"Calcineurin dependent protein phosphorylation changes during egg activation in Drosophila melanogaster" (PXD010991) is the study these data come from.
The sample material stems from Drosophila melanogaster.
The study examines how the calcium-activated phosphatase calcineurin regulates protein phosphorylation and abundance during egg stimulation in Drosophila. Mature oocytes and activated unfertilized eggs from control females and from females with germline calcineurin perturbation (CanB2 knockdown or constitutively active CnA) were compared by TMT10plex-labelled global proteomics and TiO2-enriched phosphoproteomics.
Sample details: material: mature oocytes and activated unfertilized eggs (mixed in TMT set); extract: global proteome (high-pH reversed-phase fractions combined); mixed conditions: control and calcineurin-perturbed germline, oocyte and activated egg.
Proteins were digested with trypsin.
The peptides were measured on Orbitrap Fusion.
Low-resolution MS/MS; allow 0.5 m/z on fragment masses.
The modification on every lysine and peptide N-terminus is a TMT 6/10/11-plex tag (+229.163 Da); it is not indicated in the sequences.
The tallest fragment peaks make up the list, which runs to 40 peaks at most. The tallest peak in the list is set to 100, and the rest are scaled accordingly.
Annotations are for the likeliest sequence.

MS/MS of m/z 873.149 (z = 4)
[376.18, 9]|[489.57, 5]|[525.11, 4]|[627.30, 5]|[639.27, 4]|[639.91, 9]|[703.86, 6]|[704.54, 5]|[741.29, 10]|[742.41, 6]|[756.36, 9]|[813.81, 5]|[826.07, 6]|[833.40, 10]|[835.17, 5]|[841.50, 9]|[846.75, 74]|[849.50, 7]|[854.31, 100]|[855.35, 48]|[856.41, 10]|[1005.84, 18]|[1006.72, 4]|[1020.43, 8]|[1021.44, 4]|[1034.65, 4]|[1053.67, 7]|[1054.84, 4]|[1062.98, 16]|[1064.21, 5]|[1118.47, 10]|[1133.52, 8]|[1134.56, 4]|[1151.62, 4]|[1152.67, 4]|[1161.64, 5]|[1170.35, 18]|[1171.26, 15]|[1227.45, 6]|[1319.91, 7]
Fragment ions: 376.18: y1 +K; 489.57: y4++ +DKE; 1034.65: y5 +G; 639.27: y8++ +GGE; 703.86: y9++ +E; 826.07: y11++ +DE; 1005.84: y14++ +DED; 1062.98: y15++ +N; 1170.35: y17++ +SQ; 627.30: b3 +S[+79.9663]DD; 741.29: b4 +N; 854.31: b5 +I; 1151.62: b8 +PSL; 756.36: b5-H3PO4; 1020.43: b7-H2O; 1133.52: b8-H2O; 813.81: b13-H3PO4++; 742.41: b4 13C; 855.35: b5 13C
Likeliest peptide: S[+79.9663]DDNIPSLSQNDEDDEEGGEGDKEK
Estimated confidence: almost certain, 99%
PTMs: phosphorylation on S1
Species: Drosophila melanogaster
Residues whose order the peaks leave open: S1-D3, P6-L8, S9-Q10, D12-D14, D15-E16, G18-E20, D22-E24